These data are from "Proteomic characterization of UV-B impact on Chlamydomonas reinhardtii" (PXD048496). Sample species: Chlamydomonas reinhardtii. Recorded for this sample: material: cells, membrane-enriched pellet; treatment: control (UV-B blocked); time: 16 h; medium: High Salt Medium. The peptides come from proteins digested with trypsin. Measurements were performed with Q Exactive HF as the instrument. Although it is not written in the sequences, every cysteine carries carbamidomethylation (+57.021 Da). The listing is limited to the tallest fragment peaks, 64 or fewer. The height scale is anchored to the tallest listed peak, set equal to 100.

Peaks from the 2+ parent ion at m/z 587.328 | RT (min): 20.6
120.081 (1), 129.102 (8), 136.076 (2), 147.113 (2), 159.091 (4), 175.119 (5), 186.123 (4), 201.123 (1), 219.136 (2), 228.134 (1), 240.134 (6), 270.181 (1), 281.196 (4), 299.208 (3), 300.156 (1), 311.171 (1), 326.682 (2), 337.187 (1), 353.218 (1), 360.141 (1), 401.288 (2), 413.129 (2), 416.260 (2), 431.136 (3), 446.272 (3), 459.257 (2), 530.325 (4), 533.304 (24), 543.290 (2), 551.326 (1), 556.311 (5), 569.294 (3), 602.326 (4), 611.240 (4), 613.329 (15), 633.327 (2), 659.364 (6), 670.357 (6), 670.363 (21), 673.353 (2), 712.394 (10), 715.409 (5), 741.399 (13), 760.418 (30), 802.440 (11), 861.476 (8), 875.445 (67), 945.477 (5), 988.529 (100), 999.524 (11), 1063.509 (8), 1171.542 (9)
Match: GKLDTEELLR
Assignment confidence: 99%
Close rivals: none
Chemical formula: C50H88N14O18
Calculated mass: 1172.6401 Da
Explained intensity: 54%
From protein: 38 kDa ribosome-associated protein (Rap38, Q6Y682)
Protein positions: 195-204
Organism: Chlamydomonas reinhardtii
Residues whose order the peaks leave open: G1-K2
Peaks accounted for:
120.081 1 ?
129.102 8 ?
136.076 2 ?
147.113 2 ?
159.091 4 ?
175.119 5 y1+
186.123 4 b2+
201.123 1 ?
219.136 2 ?
228.134 1 ?
240.134 6 ?
270.181 1 ?
281.196 4 b3-H2O+
299.208 3 b3+
300.156 1 ?
311.171 1 ?
326.682 2 ?
337.187 1 ?
353.218 1 ?
360.141 1 TEE internal
401.288 2 y3+
413.129 2 ?
416.260 2 ?
431.136 3 ?
446.272 3 ?
459.257 2 ?
530.325 4 y4+
533.304 24 ?
543.290 2 ?
551.326 1 ?
556.311 5 ?
569.294 3 ?
602.326 4 ?
611.240 4 ?
613.329 15 ?
633.327 2 ?
659.364 6 y5+
670.357 6 ?
670.363 21 ?
673.353 2 ?
712.394 10 ?
715.409 5 ?
741.399 13 ?
760.418 30 y6+
802.440 11 ?
861.476 8 ?
875.445 67 y7+
945.477 5 ?
988.529 100 y8+
999.524 11 b9+
1063.509 8 ?
1171.542 9 ?